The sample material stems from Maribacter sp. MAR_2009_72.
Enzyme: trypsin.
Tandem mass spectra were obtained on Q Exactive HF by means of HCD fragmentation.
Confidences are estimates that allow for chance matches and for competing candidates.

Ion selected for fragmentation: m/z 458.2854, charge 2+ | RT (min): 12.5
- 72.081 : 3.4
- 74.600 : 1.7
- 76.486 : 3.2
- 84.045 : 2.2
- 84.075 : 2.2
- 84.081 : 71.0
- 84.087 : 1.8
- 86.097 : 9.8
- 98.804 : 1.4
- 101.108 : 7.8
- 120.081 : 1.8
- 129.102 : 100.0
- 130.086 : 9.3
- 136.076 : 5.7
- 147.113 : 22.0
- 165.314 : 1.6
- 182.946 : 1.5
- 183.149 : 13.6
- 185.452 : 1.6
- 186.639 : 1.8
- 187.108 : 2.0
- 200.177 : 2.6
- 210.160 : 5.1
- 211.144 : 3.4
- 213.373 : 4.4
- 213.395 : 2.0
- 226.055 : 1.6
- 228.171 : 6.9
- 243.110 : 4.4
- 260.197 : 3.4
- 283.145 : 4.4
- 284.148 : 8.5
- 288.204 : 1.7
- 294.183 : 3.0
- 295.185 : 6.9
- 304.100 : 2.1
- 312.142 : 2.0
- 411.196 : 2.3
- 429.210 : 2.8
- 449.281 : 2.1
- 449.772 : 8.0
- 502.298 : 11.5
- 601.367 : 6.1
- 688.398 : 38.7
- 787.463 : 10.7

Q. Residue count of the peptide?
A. Length: 9 residues.

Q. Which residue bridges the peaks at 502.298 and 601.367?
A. A gap of 99.069 fits valine (V), residue mass 99.068.

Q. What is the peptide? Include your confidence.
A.
1. KVSVGGQIK - 99%

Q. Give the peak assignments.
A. Imm-V (72.08), Imm-Q-NH3 (84.05), Imm-K-NH3 (84.08), Imm-L/I (86.10), a1 (101.11), y1-H2O (129.10), y1-NH3 (130.09), y1 (147.11), a2 (200.18), b2-H2O (210.16), b2-NH3 (211.14), b2 (228.17), int(GGQ) (243.11), y2 (260.20), p-H2O^2 (449.28), p-NH3^2 (449.77), y5 (502.30), y6 (601.37), y7 (688.40), y8 (787.46)